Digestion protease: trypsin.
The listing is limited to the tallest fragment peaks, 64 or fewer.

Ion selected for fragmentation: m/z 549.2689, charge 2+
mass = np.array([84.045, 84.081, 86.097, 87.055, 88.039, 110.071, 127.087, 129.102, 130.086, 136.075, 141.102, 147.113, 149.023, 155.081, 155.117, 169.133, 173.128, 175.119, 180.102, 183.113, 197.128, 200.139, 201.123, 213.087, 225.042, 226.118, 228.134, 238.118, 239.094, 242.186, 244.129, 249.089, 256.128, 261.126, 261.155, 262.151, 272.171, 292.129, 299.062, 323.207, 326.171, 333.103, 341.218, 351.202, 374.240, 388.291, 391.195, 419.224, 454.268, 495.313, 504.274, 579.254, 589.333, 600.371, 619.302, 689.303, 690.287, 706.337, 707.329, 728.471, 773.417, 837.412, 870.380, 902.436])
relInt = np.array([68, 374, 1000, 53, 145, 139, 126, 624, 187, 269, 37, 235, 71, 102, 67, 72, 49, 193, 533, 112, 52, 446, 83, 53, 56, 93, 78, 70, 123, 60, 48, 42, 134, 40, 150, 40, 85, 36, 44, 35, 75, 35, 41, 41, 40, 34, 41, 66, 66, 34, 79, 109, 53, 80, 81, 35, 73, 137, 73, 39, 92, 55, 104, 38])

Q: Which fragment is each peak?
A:
- y1 +K, 147.113
- y2 +N, 261.155
- y3 +L, 374.240
- y5 +NT, 589.333
- y7 +TM[Oxidation], 837.412
- b2 +LM[Oxidation], 261.126
- y1-18, 129.102
- y1-17, 130.086
- y2-17, 244.129
- y7-64, 773.417
- b2-64, 197.128
- imm(K-17), 84.081
- imm(L/I), 86.097
- imm(N), 87.055

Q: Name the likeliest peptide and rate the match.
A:
#1 LM[Oxidation]TM[Oxidation]NTLNK: 99%
Another precursor seems to contribute: NLYQC[Carbamidomethyl]GNTK [z=2] - b2 228.134, b3 391.195, y4 419.224, y5 579.254, y7 870.380